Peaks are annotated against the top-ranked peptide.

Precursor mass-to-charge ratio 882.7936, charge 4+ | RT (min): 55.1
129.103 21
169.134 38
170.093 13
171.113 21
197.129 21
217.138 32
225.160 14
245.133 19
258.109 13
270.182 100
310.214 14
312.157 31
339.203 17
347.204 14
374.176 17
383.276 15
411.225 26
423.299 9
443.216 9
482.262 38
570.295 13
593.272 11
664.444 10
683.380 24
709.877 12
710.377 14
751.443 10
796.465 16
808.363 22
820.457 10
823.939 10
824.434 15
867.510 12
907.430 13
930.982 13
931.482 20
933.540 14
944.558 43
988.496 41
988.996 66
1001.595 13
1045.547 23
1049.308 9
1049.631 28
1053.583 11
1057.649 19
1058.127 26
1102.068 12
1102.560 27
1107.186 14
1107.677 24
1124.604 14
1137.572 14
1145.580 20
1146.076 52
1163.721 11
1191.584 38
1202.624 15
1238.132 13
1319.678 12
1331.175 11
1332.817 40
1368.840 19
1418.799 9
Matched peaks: 129.103 = y1-H2O, 171.113 = b2, 270.182 = b3, 944.558 = y16 2+, 1049.308 = y28 3+, 1057.649 = y18 2+, 1107.186 = y19 2+, 1163.721 = y20 2+, 1332.817 = y23 2+
Call: GLVIPVDVAPIQIVLIPLLFKGKEEIVMDKIK
Confidence in the match: 0.90
Modified residues: none
Formula: C168H287N37O42S
Calculated mass: 3527.1180 Da
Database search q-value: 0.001
Protein match: Proline--tRNA ligase (proS, Q6LZD3)
Protein positions: 269-300
Probable co-eluting peptide: LMEPVILAGEALSNIDVDIDVKGGGIVSQMDATR (4+, m/z 882.46): 245.133 = b2, 347.204 = y3, 374.176 = b3, 570.295 = b5, 593.272 = y5, 683.380 = b6, 796.465 = b7, 808.363 = y7, 867.510 = b8, 907.430 = y8, 1124.604 = b11, 1191.584 = y12, 1319.678 = y13

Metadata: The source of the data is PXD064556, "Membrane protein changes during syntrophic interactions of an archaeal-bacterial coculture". Species in the dataset: Nitratidesulfovibrio vulgaris str. Hildenborough and Methanococcus maripaludis S2. Experimental condition: treatment: monoculture; material: whole cells; medium: CCMA medium, anaerobic, 37 °C; time: stationary phase. The protease used was trypsin. Acquired on Orbitrap Exploris 480 with HCD.